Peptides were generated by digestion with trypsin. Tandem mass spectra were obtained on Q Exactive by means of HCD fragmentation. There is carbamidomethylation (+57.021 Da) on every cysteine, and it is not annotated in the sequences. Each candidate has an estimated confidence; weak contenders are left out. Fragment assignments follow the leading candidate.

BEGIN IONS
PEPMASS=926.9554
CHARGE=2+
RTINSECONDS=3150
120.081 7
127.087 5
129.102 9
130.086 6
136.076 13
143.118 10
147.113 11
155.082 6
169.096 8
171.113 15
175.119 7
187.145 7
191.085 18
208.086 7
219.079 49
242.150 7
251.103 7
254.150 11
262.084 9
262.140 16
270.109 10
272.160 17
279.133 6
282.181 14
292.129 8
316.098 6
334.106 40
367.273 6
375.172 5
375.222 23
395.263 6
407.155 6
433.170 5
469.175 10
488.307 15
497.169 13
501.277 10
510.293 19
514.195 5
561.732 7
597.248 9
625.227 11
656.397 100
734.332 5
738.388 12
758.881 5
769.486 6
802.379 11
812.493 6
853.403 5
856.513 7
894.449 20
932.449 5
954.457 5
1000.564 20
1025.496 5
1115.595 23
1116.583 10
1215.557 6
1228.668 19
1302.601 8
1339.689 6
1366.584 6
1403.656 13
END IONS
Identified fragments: 129.102 = y1-H2O+, 130.086 = y1-NH3+, 136.076 = imm. Y, 147.113 = y1+, 155.082 = b2-CH4SO+, 169.096 = internal PA, 191.085 = a2+, 219.079 = b2+, 242.150 = internal QL, 262.140 = y2+, 270.109 = b3-CH4SO+, 282.181 = internal IPA, 292.129 = internal YQ, 316.098 = b3-H2O+, 334.106 = b3+, 375.222 = y3+, 395.263 = internal IPAL, 407.155 = internal DYQ, 433.170 = b4-CH4SO+, 469.175 = a4+, 488.307 = y4+, 497.169 = b4+, 510.293 = internal PALLD, 625.227 = b5+, 656.397 = y6+, 769.486 = y7+, 856.513 = y8+, 1000.564 = y10+, 1115.595 = y11+, 1228.668 = y12+
Possible peptides:
* M[+15.9949]ADYQLDGSSIPALLDK [99%]
Calculated mass: 1851.8924 Da | Precursor error: +2.1 ppm | Neutral mass: 1851.896 Da